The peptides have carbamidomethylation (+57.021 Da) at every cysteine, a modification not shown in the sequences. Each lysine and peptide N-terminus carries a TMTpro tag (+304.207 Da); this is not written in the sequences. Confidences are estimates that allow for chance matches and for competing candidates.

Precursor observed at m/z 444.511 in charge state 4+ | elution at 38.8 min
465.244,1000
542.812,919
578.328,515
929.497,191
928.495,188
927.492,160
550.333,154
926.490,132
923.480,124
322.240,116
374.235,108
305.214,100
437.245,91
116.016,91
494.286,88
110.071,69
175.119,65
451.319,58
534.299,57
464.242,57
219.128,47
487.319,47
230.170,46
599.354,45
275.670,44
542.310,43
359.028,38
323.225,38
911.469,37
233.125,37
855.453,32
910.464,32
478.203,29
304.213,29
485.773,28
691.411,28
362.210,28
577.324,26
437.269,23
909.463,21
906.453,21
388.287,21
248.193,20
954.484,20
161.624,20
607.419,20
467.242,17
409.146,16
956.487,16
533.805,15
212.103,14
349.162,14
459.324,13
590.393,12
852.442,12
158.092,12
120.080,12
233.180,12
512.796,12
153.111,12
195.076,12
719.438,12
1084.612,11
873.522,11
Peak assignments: [(110.071, "immonium H"), (158.092, "y1-17"), (175.119, "y1"), (212.103, "internal-PN"), (304.213, "y2^2"), (305.214, "intact tag"), (349.162, "internal-PNH"), (362.210, "y6^3"), (437.245, "a1"), (437.269, "y4^2"), (465.244, "b1"), (478.203, "internal-PNHE"), (485.773, "y5-17^2"), (494.286, "y5^2"), (533.805, "y6-18^2"), (542.812, "y6^2"), (550.333, "a2"), (578.328, "b2"), (590.393, "y2-17"), (599.354, "y7^2"), (607.419, "y2"), (691.411, "b3"), (719.438, "y3-17"), (873.522, "y4"), (1084.612, "y6")]
Likeliest peptide: CIIPNHEKR (confident, 99%)
Modifications: only the fixed ones
Formula: C65[13C]14H133N19[15N]4O20S
Matched intensity: 62%
Bonds covered: 7 of 8
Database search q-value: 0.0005
Residues the ladder does not order: H6-E7

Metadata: This one is from Homo sapiens. Proteolysis: trypsin. Data were collected with HCD fragmentation on Orbitrap Exploris 480.